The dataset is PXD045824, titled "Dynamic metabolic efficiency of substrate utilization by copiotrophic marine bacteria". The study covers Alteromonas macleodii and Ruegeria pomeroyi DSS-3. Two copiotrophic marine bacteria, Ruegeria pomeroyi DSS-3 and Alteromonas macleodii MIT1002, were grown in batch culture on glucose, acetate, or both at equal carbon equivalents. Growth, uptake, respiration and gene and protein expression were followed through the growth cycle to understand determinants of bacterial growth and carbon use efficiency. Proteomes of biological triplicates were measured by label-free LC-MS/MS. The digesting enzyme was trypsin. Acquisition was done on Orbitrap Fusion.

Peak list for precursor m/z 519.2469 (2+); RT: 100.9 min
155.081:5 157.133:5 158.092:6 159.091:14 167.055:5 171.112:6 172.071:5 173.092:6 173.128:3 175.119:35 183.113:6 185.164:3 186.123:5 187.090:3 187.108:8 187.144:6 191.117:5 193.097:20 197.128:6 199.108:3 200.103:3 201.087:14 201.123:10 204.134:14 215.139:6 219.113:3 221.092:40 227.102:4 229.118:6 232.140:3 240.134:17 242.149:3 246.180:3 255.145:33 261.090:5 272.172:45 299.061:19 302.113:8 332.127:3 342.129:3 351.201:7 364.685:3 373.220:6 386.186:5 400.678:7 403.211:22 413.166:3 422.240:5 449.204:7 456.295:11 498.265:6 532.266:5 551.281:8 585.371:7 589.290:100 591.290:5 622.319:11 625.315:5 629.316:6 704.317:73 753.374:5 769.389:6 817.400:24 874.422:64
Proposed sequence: YGLDWMPR (secure, 99%)
Modifications: none
Chemical formula: C48H68N12O12S
Calculated mass: 1036.4800 Da
Share of listed intensity explained: 65%
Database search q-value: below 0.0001
Protein match: Oxidoreductase, aldo/keto reductase family (SPO0643, Q5LVQ7)
Observed mass: 1036.479 Da
Annotated peaks: 158.092: y1-NH3, 159.091: Imm-W, 171.112: int(GL), 175.119: y1, 193.097: a2, 201.123: int(LD-CO), 221.092: b2, 229.118: int(LD), 255.145: y2-NH3, 272.172: y2, 302.113: int(DW), 386.186: y3-NH3, 403.211: y3, 449.204: b4, 589.290: y4, 704.317: y5, 817.400: y6, 874.422: y7